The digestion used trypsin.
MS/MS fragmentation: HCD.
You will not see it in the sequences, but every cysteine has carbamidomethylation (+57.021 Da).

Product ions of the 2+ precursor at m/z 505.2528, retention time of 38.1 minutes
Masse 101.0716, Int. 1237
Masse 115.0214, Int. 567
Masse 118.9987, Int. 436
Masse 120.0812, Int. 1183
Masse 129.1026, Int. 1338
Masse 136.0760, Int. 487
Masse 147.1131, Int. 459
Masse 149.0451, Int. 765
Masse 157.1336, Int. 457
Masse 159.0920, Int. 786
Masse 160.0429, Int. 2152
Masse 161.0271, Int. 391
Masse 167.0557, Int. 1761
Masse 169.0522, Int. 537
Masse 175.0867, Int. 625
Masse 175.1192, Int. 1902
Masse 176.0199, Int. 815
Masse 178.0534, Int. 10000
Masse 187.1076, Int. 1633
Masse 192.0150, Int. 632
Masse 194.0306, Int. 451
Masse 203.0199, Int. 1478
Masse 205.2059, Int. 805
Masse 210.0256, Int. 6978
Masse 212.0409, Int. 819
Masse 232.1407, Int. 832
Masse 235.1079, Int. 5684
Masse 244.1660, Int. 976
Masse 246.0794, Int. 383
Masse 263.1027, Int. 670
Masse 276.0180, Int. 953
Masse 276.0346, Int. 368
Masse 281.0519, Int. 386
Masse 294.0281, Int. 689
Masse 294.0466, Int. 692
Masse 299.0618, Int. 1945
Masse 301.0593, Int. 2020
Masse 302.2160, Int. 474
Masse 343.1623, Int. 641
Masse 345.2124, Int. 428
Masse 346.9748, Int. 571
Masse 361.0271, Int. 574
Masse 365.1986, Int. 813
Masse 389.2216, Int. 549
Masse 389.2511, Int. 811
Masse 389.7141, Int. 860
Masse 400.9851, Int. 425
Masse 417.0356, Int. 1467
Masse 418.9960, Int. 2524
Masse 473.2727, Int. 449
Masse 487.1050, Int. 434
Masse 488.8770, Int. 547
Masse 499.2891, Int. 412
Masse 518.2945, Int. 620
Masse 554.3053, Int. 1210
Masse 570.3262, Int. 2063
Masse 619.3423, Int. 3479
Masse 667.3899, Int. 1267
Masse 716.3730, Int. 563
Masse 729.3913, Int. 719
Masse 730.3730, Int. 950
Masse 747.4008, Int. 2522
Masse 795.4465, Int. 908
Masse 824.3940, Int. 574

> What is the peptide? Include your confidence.
DFQTETIR (99%)

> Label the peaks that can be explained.
y1 at 175.1192 | y3 at 389.2511 | y4 at 518.2945 | y5 at 619.3423 | y6 at 747.4008 | b2 at 263.1027 | y6-H2O at 729.3913 | y6-NH3 at 730.3730 | y6-H2O++ at 365.1986 | a2 at 235.1079 | imm. Q at 101.0716 | imm. F at 120.0812

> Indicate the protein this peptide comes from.
UBX domain-containing protein 7 (UBXN7, O94888), residues 113 to 120.